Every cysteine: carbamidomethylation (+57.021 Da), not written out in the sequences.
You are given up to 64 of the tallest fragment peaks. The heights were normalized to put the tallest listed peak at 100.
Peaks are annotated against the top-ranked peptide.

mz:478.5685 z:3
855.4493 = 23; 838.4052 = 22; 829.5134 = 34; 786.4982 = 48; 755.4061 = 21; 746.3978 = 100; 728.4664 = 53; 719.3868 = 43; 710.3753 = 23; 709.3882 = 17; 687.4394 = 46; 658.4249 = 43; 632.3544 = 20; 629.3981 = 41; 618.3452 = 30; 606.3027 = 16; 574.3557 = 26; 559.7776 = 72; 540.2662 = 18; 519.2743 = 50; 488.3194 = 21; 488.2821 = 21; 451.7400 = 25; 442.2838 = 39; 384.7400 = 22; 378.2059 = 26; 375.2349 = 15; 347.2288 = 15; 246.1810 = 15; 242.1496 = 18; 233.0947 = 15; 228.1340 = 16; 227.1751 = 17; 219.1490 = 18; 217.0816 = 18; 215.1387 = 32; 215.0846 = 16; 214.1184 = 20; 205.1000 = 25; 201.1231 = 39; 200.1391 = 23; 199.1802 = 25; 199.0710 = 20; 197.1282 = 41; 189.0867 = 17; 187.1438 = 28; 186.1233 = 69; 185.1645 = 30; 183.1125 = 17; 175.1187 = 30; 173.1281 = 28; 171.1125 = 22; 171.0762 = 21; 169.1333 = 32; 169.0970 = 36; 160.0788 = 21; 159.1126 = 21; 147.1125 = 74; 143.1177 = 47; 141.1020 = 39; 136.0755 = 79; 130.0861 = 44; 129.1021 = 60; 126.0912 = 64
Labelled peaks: 147.1125 is y1, 559.7776 is y10²⁺, 129.1021 is y1-H2O, 519.2743 is y5, 130.0861 is y1-NH3, 618.3452 is y6, 378.2059 is y7²⁺, 451.7400 is y8²⁺, 755.4061 is y7, 199.0710 is b2-H2O, 217.0816 is b2, 189.0867 is a2, 246.1810 is y2, 347.2288 is y3
Best candidate: ESVSEFHVGDTVK (very strong)
Molecular formula: C62H96N16O23
Theoretical neutral mass: 1432.6834 Da
Precursor mass error: +0.2 ppm
Cleavages seen: 9 of 12
Measured neutral mass: 1432.684 Da

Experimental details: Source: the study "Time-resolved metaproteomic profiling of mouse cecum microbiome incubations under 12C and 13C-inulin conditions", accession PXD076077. Digestion: trypsin. The mass spectrometer used was Orbitrap Fusion, with HCD as the fragmentation method.